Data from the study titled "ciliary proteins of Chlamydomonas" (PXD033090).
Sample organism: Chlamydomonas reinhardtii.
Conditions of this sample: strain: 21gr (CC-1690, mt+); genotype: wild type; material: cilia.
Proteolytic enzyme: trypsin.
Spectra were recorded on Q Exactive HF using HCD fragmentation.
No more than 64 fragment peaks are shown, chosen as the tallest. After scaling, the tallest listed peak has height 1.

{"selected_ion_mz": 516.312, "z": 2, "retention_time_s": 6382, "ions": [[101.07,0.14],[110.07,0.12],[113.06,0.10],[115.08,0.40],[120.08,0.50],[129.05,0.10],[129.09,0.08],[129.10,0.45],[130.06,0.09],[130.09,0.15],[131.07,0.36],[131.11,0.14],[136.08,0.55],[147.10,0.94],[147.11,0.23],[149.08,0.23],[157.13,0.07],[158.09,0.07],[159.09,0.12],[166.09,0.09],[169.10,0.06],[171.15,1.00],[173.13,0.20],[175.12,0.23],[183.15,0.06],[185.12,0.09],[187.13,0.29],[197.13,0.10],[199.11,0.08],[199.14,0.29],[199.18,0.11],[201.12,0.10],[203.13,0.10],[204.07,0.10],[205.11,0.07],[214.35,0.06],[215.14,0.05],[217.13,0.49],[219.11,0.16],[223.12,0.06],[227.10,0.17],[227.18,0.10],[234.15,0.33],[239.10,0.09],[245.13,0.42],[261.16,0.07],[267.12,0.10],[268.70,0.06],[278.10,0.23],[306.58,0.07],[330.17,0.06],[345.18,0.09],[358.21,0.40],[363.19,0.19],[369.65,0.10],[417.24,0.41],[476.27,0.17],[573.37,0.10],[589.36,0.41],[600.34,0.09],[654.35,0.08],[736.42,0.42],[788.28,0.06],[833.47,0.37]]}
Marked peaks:
mz,ion
147.11,y1
234.15,y2
363.19,y3
476.27,y4
589.36,y5
736.42,y6
833.47,y7
417.24,y7^2
199.14,b2
129.10,y1-H2O
130.09,y1-NH3
345.18,y3-H2O
171.15,a2
330.17,internal LES
358.21,internal PFL
600.34,internal PFLLE
120.08,Imm-F
Rank 1: VVPFLLESK - 99%
Modified residues: none; Theoretical neutral mass: 1030.6063 Da; Intensity explained: 42%; Bonds covered: 7 of 8; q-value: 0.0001; Protein's organism: Chlamydomonas reinhardtii; Measured neutral mass: 1030.609 Da; Order not fixed by the main ion series: none